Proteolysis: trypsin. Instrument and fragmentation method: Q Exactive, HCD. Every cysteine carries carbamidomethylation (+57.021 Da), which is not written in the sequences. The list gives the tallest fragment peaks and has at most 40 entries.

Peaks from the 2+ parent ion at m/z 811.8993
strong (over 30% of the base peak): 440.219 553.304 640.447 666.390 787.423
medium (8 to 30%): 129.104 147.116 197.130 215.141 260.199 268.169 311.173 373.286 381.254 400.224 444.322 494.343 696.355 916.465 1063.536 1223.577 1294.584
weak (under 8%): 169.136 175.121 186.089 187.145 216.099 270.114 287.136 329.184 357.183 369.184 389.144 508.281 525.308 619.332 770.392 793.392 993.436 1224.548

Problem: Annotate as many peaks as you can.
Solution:
ion	m/z
y1 +K	147.116
y5	619.332
y7 +PA	787.423
y8 +E	916.465
y9 +F	1063.536
y10 +C	1223.577
b2 +IT	215.141
b3 +N	329.184
b4 +A	400.224
y1-H2O	129.104
y7-NH3	770.392
b2-H2O	197.130
b3-H2O	311.173
a2	187.145
internal TNA	287.136

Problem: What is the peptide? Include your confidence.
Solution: {"ITNACFEPANQMVK": "99%"}

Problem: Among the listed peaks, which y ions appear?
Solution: y1, y5, y7, y8, y9 and y10.

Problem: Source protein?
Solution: Tubulin alpha-1A chain (TUBA1A, Q71U36), residues 291 to 304 (other genes whose proteins hold it: 5).

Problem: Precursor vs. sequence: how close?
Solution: With a calculated m/z of 811.8869, the error comes to +15.3 ppm.

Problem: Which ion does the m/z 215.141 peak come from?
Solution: m/z 215.141 = b2; the first 2 residues (IT), charge 1+.